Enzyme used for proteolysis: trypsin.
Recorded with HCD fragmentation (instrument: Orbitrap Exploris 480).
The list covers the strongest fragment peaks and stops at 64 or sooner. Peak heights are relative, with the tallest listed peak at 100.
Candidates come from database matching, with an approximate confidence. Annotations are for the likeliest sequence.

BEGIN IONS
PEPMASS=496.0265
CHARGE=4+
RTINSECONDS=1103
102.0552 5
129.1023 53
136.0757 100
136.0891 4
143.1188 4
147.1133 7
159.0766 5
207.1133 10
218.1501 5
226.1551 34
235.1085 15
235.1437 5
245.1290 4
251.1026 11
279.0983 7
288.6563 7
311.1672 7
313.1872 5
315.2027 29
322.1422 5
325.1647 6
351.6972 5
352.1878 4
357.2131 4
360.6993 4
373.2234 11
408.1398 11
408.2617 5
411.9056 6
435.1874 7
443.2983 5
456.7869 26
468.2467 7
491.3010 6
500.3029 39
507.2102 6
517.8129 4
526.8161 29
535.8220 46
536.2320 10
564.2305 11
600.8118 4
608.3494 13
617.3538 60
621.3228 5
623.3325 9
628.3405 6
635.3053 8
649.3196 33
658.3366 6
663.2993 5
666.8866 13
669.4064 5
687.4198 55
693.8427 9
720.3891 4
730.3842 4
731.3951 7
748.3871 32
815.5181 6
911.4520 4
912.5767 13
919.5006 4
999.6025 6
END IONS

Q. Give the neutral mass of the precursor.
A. The value is 1980.077 Da, the product of (m/z − 1.00728) and 4.

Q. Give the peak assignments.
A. y1 +K at 147.11, y2 +A at 218.15, y3 +P at 315.20, y4 +K at 443.30, y6 +PF at 687.42, y7 +K at 815.52, y7²⁺ at 408.26, y8 +P at 912.58, y8²⁺ at 456.79, y9 +S at 999.60, y9²⁺ at 500.30, y10²⁺ +A at 535.82, y11²⁺ +Y at 617.35, y11³⁺ at 411.91, y12²⁺ +V at 666.89, y16³⁺ at 623.33, b3 +IKD at 357.21, b5 +YE at 649.32, b5²⁺ at 325.16, b6 +V at 748.39, b7 +Y at 911.45, y1-H2O at 129.10, y9-H2O²⁺ at 491.30, y10-H2O²⁺ at 526.82, y11-H2O²⁺ at 608.35, b6-H2O at 730.38, a5 at 621.32, a6 at 720.39, internal AS at 159.08, internal YA-CO at 207.11, internal PK at 226.16, internal YA at 235.11, internal PF at 245.13, internal DY-CO at 251.10, internal DY at 279.10, internal SPK at 313.19, internal YAS at 322.14, internal KPF at 373.22, internal DYE at 408.14, internal DYEV at 507.21, internal KDYE at 536.23, immonium E at 102.06, immonium Y at 136.08

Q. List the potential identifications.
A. IKDYEVYASPKPFKPAK - 99%

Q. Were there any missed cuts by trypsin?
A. Number missed: 1, directly after K2.